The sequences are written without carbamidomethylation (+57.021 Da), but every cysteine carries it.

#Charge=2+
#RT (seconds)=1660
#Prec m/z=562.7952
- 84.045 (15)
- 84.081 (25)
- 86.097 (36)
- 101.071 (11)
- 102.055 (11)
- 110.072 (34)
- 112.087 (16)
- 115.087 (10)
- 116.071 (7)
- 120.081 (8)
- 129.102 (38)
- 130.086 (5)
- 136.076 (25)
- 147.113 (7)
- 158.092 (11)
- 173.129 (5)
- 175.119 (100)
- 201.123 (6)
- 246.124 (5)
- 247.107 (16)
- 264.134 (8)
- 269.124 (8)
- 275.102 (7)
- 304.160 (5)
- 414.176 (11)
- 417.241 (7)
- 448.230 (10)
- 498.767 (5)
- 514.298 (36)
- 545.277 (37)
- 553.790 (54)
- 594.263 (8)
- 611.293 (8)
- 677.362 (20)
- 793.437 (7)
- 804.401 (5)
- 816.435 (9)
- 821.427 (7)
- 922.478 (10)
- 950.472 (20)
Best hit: QYRYPIER (99%)
Calculated mass: 1123.5774 Da | Share of listed intensity explained: 67% | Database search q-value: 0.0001 | Measured neutral mass: 1123.576 Da | Residues whose order the peaks leave open: Y2-R3
Peak labels:
ion	m/z
y1	175.119
y2	304.160
y3	417.241
y4	514.298
y5	677.362
y7++	498.767
b3	448.230
b4	611.293
b6	821.427
b7	950.472
y1-NH3	158.092
y6-NH3	816.435
b2-NH3	275.102
b4-NH3	594.263
b6-NH3	804.401
a1	101.071
a2	264.134
a6	793.437
a7	922.478
precursor-H2O++	553.790
E-H2O immonium	84.045
L/I immonium	86.097
E immonium	102.055
R-NH3 immonium	112.087
Y immonium	136.076

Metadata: Origin (species): Moorella thermoacetica ATCC 39073. The sample: strain: ATCC 39073; material: spores; treatment: sporulation at 55 °C; medium: meat liver agar; extract: total spore protein extract. Proteolysis: trypsin. Spectra from Exactive Plus, fragmentation method HCD.